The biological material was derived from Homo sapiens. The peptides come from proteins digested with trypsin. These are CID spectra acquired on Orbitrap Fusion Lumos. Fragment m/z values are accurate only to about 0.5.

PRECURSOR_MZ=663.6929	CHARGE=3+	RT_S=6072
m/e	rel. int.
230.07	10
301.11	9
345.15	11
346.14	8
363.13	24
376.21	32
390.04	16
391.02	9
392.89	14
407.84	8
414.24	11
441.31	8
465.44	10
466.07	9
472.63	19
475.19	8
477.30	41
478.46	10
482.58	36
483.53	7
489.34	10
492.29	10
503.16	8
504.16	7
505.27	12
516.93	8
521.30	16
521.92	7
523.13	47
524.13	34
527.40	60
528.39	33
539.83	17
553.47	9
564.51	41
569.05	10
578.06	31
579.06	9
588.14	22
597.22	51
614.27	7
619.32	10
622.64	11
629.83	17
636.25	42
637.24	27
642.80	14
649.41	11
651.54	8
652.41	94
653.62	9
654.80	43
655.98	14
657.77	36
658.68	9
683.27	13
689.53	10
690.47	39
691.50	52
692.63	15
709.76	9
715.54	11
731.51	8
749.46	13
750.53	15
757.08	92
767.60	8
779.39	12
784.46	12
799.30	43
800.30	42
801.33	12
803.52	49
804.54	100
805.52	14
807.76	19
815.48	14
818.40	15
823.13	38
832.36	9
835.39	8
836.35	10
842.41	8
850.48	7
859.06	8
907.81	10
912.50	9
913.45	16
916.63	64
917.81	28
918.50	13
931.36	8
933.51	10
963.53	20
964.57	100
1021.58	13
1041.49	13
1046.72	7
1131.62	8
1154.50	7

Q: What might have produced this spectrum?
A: {"(tmt)-DFPNRWEYYLK(tmt)": "98%"}

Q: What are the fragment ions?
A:
y3	652.41
b6++	523.13
y10++	823.13
prec-H2O+++	657.77
y1	376.21
b7++	588.14
b10++	807.76
y4	815.48
y9++	749.46
b1	345.15
y2	489.34
b2	492.29
b5-NH3	842.41

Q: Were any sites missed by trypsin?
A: 1, namely after R5.

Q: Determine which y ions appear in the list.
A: y1, y2, y3, y4, y9 and y10.